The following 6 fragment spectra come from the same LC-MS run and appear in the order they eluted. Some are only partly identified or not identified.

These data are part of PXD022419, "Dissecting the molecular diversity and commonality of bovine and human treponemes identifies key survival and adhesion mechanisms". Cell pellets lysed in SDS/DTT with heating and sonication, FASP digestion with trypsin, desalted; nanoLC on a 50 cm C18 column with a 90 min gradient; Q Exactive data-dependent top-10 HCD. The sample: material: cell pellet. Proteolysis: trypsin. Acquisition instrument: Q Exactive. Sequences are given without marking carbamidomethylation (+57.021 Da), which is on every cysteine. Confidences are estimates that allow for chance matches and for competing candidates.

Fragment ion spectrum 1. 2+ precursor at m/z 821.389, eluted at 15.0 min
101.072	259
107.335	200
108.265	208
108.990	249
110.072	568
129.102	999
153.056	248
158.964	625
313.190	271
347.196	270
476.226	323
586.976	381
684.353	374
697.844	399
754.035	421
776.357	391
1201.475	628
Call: KALQACNGDAHEAEK
Reliability: tentative, 60%
Close rivals: none of these (tentative, 40%)
Labelled peaks:
imm. Q	101.072
imm. H	110.072
y1-H2O	129.102
internal-ALQ	313.190
y3	347.196
y4	476.226
y11	1201.475

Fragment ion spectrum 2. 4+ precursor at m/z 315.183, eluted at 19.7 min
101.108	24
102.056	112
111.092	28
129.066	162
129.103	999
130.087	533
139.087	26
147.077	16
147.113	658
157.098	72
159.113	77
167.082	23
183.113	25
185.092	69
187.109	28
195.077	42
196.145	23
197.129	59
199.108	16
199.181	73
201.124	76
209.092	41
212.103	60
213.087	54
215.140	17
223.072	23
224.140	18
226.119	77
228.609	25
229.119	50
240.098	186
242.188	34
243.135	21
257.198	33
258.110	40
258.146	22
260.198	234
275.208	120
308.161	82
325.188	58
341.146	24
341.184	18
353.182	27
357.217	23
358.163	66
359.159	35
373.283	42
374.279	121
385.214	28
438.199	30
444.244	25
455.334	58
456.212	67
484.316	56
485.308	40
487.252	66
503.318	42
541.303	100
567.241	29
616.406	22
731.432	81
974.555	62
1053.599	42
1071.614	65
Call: VSPDKDLEVKK
Reliability: firm, 99%
Close rivals: none found
Labelled peaks:
imm. K	101.108
imm. E	102.056
y1-H2O	129.103
y1-NH3	130.087
y1	147.113
a2	159.113
b2	187.109
y2-H2O	257.198
y2	275.208
internal-PDK	341.184
y6-H2O²⁺	357.217
internal-DLE	358.163
internal-DKD	359.159
y3	374.279
internal-PDKD	456.212
y4-H2O	485.308
y4	503.318
y5	616.406
y6	731.432
y8	974.555
y9-H2O	1053.599
y9	1071.614

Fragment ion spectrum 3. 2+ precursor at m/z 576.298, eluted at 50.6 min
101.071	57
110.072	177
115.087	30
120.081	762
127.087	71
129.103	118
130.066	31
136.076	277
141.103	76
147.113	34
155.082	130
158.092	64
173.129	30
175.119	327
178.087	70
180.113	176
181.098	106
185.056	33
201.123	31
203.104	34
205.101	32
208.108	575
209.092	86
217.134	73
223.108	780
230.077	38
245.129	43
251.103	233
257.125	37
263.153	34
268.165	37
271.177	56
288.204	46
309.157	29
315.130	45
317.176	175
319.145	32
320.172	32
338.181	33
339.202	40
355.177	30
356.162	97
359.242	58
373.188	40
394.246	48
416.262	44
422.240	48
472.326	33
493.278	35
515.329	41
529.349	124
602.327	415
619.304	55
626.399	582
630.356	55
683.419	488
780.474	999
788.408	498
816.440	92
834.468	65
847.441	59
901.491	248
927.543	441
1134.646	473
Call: SYLWGEQIR
Reliability: firm, 99%
Close rivals: none found
Labelled peaks:
imm. Q	101.071
imm. Y	136.076
y1-NH3	158.092
y1	175.119
a2	223.108
b2	251.103
y2-NH3	271.177
y2	288.204
internal-GEQ	315.130
y3	416.262
y5	602.327
y6	788.408
y7	901.491
Probable co-eluting peptide: QPFPGPGLAIR (2+), giving y3 359.242, b3 373.188, y4 472.326, y5 529.349, y6 626.399, y7 683.419, y8 780.474, y9 927.543

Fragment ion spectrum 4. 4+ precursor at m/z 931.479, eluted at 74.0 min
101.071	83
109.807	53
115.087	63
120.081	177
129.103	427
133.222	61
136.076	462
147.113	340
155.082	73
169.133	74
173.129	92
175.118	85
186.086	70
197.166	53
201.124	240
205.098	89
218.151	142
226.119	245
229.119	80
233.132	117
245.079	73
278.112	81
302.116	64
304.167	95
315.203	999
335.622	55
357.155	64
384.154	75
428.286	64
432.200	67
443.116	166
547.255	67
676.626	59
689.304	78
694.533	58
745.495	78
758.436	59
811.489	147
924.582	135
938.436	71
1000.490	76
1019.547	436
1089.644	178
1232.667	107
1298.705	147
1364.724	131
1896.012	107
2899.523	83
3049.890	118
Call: KIVDEILLGEGMPQMTSMTVGQPGTYQYNLIPAK
Reliability: tentative, 60%
Close rivals: none of these (tentative, 40%)
Labelled peaks:
imm. Q	101.071
y1-H2O	129.103
imm. Y	136.076
y1	147.113
internal-PG	155.082
internal-GQ	186.086
y2-NH3	201.124
y2	218.151
internal-PQ	226.119
internal-DE	245.079
internal-YN	278.112
y3	315.203
y4	428.286
internal-PGTYQ	547.255
b7	811.489
b8	924.582
b12	1298.705
y12	1364.724

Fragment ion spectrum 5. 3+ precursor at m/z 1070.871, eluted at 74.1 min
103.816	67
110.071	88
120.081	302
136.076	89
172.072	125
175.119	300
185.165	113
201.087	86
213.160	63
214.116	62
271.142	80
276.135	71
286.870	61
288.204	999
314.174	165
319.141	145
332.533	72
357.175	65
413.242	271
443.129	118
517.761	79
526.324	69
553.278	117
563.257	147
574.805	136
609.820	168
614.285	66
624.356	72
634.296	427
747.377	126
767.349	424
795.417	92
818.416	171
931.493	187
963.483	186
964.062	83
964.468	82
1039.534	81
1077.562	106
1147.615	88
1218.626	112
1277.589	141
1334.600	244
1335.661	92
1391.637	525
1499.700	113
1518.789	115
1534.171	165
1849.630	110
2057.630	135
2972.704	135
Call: IENLHCPVIAAVNGFALGGGCELALACDIR
Reliability: firm, 99%
Close rivals: none found
Labelled peaks:
imm. H	110.071
imm. F	120.081
internal-NG	172.072
y1	175.119
internal-VI-CO	185.165
internal-VI	213.160
internal-VN	214.116
internal-GFA	276.135
y2	288.204
internal-NGF	319.141
b3	357.175
y4	563.257
b11²⁺	609.820
y5	634.296
y6	747.377
b6	767.349
y7	818.416
y8	931.493
b8	963.483
b11	1218.626
y11	1277.589
y12	1334.600
y13	1391.637

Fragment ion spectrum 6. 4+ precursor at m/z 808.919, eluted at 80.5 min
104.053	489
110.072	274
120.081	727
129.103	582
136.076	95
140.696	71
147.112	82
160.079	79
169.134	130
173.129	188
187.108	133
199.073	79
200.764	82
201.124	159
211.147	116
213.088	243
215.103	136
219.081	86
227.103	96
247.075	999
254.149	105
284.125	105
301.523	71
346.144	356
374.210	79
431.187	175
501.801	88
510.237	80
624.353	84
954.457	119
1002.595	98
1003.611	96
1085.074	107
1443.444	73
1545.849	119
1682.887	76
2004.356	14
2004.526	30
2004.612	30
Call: MDVASIMTNTPLYIHPEMSVPDALAFLKK
Reliability: good, 90%
Close rivals: none found
Labelled peaks:
imm. M	104.053
imm. H	110.072
imm. F	120.081
y1-H2O	129.103
imm. Y	136.076
y1	147.112
internal-SI-CO	173.129
internal-SV	187.108
internal-SI	201.124
internal-PD	213.088
internal-DV	215.103
a2	219.081
internal-PE	227.103
b2	247.075
internal-PDA	284.125
b3	346.144
y9²⁺	501.801
internal-PLYIH	624.353
y9	1002.595
y19²⁺	1085.074
y14	1545.849
y15	1682.887